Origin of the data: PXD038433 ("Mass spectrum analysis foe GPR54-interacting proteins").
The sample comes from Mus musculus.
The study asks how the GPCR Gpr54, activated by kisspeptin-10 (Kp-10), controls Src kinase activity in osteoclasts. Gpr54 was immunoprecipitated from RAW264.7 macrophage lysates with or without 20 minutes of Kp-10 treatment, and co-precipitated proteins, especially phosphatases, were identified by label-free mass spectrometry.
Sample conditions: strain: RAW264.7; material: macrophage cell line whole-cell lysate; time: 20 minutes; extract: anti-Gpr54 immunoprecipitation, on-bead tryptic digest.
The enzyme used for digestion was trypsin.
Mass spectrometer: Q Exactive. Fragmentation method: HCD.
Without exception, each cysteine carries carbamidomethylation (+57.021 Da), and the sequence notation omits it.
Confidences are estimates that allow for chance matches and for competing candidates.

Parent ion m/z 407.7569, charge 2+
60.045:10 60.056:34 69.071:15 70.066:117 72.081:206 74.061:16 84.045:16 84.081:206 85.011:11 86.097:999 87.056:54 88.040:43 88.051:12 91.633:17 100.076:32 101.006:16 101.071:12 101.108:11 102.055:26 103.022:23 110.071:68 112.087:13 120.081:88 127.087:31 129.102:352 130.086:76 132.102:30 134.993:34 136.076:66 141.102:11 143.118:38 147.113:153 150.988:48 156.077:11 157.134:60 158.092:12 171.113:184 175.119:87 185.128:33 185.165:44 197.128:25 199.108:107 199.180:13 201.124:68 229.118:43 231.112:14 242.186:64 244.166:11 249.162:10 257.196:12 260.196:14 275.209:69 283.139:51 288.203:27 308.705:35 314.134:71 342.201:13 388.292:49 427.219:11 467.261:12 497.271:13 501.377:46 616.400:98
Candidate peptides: {"(fo)-GIDLLKK": "45%", "(fo)-GLDLLKK": "45%", "something unlisted": "10%"}
Fragment assignments (top candidate):
60.045 10 none
60.056 34 none
69.071 15 none
70.066 117 none
72.081 206 none
74.061 16 none
84.045 16 none
84.081 206 immonium K-NH3
85.011 11 none
86.097 999 immonium L/I
87.056 54 none
88.040 43 immonium D
88.051 12 none
91.633 17 none
100.076 32 none
101.006 16 none
101.071 12 none
101.108 11 immonium K
102.055 26 none
103.022 23 none
110.071 68 none
112.087 13 none
120.081 88 none
127.087 31 none
129.102 352 y1-H2O
130.086 76 y1-NH3
132.102 30 none
134.993 34 none
136.076 66 none
141.102 11 none
143.118 38 none
147.113 153 y1
150.988 48 none
156.077 11 none
157.134 60 none
158.092 12 none
171.113 184 a2
175.119 87 none
185.128 33 none
185.165 44 none
197.128 25 none
199.108 107 b2
199.180 13 none
201.124 68 ID-CO internal
229.118 43 ID internal
231.112 14 none
242.186 64 LK internal
244.166 11 none
249.162 10 none
257.196 12 y2-H2O
260.196 14 none
275.209 69 y2
283.139 51 none
288.203 27 none
308.705 35 y5++
314.134 71 b3
342.201 13 IDL internal
388.292 49 y3
427.219 11 b4
467.261 12 none
497.271 13 none
501.377 46 y4
616.400 98 y5